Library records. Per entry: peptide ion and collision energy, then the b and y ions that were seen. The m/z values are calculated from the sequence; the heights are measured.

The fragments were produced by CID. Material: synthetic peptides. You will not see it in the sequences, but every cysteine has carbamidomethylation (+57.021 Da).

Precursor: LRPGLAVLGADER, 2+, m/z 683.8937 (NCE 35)
(270.192,4) "b2"
(304.162,45) "y2"
(330.669,1) "y6(2+)"
(354.232,1) "b7(2+)"
(367.245,1) "b3"
(380.203,1) "y7(2+)"
(419.188,1) "y3"
(424.267,1) "b4"
(439.285,1) "b9(2+)"
(472.264,1) "y9(2+)"
(474.803,1) "b10(2+)"
(490.226,1) "y4"
(500.775,1) "y10(2+)"
(532.317,1) "b11(2+)"
(537.351,1) "b5"
(547.247,2) "y5"
(549.301,4) "y11(2+)"
(596.838,1) "b12(2+)"
(608.388,1) "b6"
(627.352,1) "y12(2+)"
(660.331,3) "y6"
(707.456,2) "b7"
(759.400,2) "y7"
(820.540,2) "b8"
(830.437,2) "y8"
(877.562,1) "b9"
(943.521,1) "y9"
(948.599,2) "b10"
(1000.542,1) "y10"
(1063.626,100) "b11"
(1097.595,26) "y11"
(1192.668,7) "b12"

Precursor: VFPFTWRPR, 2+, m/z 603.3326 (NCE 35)
(175.119,2) "y1"
(247.144,2) "b2"
(272.172,4) "y2"
(307.680,1) "y4(2+)"
(344.197,2) "b3"
(358.204,1) "y5(2+)"
(428.273,2) "y3"
(431.738,2) "y6(2+)"
(467.750,46) "b7(2+)"
(480.264,100) "y7(2+)"
(491.265,2) "b4"
(516.277,2) "b8(2+)"
(553.798,20) "y8(2+)"
(592.313,7) "b5"
(614.352,3) "y4"
(715.400,4) "y5"
(778.392,2) "b6"
(862.468,5) "y6"
(934.493,5) "b7"
(959.521,12) "y7"
(1031.546,3) "b8"
(1106.589,1) "y8"

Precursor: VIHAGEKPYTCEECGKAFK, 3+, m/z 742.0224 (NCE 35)
(294.181,3) "y2"
(304.164,1) "b6(2+)"
(350.219,18) "b3"
(355.686,2) "y6(2+)"
(365.218,8) "y3"
(368.211,1) "b7(2+)"
(416.737,1) "b8(2+)"
(420.208,2) "y7(2+)"
(421.256,12) "b4"
(478.277,1) "b5"
(484.729,3) "y8(2+)"
(493.313,1) "y4"
(498.269,2) "b9(2+)"
(548.793,3) "b10(2+)"
(550.335,8) "y5"
(564.744,4) "y9(2+)"
(607.320,7) "b6"
(615.268,5) "y10(2+)"
(628.808,12) "b11(2+)"
(693.330,32) "b12(2+)"
(696.800,8) "y11(2+)"
(710.365,52) "y6"
(735.415,15) "b7"
(757.851,5) "b13(2+)"
(809.374,16) "y13(2+)"
(832.468,3) "b8"
(837.866,6) "b14(2+)"
(839.408,9) "y7"
(866.377,1) "b15(2+)"
(873.895,7) "y14(2+)"
(937.924,100) "y16(2+)"
(965.943,9) "b17(2+)"
(968.451,9) "y8"
(995.531,4) "b9"
(1006.454,37) "y17(2+)"
(1096.579,2) "b10"
(1128.481,4) "y9"
(1229.529,3) "y10"
(1256.609,1) "b11"
(1385.652,1) "b12"
(1392.592,1) "y11"
(1489.645,4) "y12"
(1746.783,1) "y14"
(1803.804,1) "y15"